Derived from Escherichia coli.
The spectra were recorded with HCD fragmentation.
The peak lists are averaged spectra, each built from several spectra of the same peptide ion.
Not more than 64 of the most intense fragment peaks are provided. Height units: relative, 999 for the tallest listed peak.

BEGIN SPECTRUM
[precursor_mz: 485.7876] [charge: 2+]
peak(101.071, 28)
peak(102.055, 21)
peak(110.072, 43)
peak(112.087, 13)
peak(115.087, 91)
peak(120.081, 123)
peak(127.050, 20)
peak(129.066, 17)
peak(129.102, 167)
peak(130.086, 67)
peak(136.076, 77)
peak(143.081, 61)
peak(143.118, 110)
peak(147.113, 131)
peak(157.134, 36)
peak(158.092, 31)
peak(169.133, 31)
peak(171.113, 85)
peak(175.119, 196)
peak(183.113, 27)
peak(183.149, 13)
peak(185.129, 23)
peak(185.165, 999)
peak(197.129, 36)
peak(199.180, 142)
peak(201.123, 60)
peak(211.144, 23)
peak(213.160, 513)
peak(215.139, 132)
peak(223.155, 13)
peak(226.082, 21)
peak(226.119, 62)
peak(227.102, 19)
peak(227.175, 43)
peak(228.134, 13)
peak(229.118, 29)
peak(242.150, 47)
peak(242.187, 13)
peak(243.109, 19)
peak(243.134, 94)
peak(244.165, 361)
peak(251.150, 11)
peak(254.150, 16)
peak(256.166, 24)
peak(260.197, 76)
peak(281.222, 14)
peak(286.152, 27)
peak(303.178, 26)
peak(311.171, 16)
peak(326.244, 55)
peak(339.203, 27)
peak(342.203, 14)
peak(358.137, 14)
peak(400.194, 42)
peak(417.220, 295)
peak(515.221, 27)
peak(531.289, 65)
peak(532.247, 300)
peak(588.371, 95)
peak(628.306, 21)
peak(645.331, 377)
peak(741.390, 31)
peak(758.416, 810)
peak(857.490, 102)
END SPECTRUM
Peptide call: IVLLDNQR
Conf.: 99%
Lower-ranked matches: none close
Modifications: none
Elemental formula: C42H75N13O13
Intensity explained: 64%
Cleavages seen: 7 of 7
Source protein: Acetolactate synthase isozyme 2 large subunit (ilvG, P0DP90)
Location: 450-457
Species: Escherichia coli
Order not fixed by the main ion series: none
Explained peaks: 101.07 [imm(Q)] | 112.09 [imm(R-NH3)] | 158.09 [y_1-NH3] | 175.12 [y_1] | 185.17 [a_2] | 199.18 [int. LL-CO] | 201.12 [int. LD-CO] | 213.16 [b_2] | 227.18 [int. LL] | 229.12 [int. LD] | 243.11 [int. NQ] | 286.15 [y_2-NH3] | 303.18 [y_2] | 326.24 [b_3] | 342.20 [int. LLD] | 358.14 [int. DNQ] | 400.19 [y_3-NH3] | 417.22 [y_3] | 515.22 [y_4-NH3] | 532.25 [y_4] | 628.31 [y_5-NH3] | 645.33 [y_5] | 741.39 [y_6-NH3] | 758.42 [y_6] | 857.49 [y_7]